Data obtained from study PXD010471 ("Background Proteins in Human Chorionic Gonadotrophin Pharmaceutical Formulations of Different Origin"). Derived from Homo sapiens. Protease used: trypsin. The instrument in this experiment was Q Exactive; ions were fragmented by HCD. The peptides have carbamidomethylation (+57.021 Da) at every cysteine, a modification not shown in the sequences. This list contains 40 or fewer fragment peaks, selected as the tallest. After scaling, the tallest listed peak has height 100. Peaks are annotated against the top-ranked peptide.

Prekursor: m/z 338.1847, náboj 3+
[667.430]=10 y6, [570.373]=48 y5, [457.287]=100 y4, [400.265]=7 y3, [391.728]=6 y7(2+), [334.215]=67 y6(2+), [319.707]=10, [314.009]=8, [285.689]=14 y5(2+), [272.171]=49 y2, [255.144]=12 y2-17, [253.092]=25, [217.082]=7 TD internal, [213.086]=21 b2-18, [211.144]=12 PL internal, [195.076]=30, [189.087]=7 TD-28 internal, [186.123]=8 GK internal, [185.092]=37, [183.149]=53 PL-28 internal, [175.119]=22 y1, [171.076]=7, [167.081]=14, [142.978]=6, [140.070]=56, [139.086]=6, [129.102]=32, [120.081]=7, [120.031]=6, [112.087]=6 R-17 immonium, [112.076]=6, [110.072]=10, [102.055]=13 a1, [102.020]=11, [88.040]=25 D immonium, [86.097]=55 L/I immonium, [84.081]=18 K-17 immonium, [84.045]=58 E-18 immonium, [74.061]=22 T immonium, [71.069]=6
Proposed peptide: ETDPLGKPR, probability 99%
Theoretical neutral mass: 1011.5349 Da
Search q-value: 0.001
Taxon: Homo sapiens